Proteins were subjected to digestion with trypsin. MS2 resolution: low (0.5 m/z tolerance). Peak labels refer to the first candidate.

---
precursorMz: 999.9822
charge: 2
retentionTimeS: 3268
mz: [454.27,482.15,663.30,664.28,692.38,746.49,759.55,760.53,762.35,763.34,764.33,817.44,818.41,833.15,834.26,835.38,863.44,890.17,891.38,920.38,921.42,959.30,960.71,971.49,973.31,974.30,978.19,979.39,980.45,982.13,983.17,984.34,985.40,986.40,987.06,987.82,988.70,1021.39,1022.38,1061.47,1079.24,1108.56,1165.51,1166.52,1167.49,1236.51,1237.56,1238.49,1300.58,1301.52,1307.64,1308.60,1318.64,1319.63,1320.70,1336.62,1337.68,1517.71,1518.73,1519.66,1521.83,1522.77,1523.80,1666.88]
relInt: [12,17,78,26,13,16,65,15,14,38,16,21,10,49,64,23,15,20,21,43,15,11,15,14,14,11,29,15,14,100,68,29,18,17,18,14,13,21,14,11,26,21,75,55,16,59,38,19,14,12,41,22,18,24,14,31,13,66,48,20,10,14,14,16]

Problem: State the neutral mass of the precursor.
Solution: 1997.950 Da, the result of (m/z minus 1.00728) times 2.

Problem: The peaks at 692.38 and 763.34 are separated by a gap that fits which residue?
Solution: The step is 70.96; alanine (A) has residue mass 71.04 and matches it.

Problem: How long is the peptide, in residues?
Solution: It contains 20 residues.

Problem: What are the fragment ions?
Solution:
663.30	y6
1165.51	y12
1517.71	y16
759.55	y16^2+
834.26	b8
1236.51	y13
1166.52	y12 isotope
833.15	y17^2+
1518.73	y16 isotope
920.38	y9
1307.64	y14
763.34	b7
1336.62	b14
1319.63	b14-NH3
835.38	b8 isotope
1308.60	y14 isotope
891.38	b9
1021.39	y10
1108.56	y11
817.44	b8-NH3
890.17	y18^2+
1318.64	b14-H2O
482.15	b4
764.33	b7 isotope
921.42	y9 isotope
863.44	y8 or a9
1022.38	y10 isotope
971.49	y19^2+
762.35	y7
1320.70	b14-NH3 isotope
1337.68	b14 isotope
692.38	b6
1061.47	b11-H2O
818.41	b8-NH3 isotope

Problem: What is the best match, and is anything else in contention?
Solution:
- GYNFPLAAGSTGTVSQDGTR (confidence 99%)

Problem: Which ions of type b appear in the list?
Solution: b4, b6, b7, b8, b9 and b14.

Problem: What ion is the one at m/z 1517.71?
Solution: What appears at m/z 1517.71 is y16, namely the last 16 residues (PLAAGSTGTVSQDGTR), charge 1+.